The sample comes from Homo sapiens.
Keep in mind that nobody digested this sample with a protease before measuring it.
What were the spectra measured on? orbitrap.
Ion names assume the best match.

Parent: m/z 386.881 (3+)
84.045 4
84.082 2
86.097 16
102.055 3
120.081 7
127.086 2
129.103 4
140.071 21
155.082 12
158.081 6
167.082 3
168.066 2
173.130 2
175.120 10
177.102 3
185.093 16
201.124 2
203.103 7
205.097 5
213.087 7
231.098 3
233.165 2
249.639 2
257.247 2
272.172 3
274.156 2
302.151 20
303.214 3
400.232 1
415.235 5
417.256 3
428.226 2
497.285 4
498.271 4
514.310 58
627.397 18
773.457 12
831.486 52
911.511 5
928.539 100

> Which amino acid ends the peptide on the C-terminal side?
Arginine, written R.

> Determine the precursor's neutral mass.
In daltons, 1157.621, from (m/z − 1.00728) × 3.

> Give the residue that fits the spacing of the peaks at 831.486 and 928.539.
Observed 97.053, residue mass 97.053, matched to proline (P).

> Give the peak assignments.
mz,ion
175.12,y1 +R
303.21,y2 +K
417.26,y3 +N
514.31,y4 +P
627.40,y5 +L
831.49,y7 +GF
928.54,y8 +P
231.10,b2 +ET
400.23,y3-NH3
497.29,y4-NH3
911.51,y8-NH3
213.09,b2-H2O
102.06,a1
203.10,a2
127.09,internal PG-CO
155.08,internal PG
177.10,internal GF-CO
205.10,internal GF
302.15,internal PGF
415.24,internal PGFL
84.05,immonium E-H2O
84.08,immonium K-NH3
86.10,immonium L/I
120.08,immonium F

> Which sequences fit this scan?
* ETPGFLPNKR	99%

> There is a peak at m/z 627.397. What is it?
The identity of the m/z 627.397 peak is y5: the last 5 residues (LPNKR), charge 1+.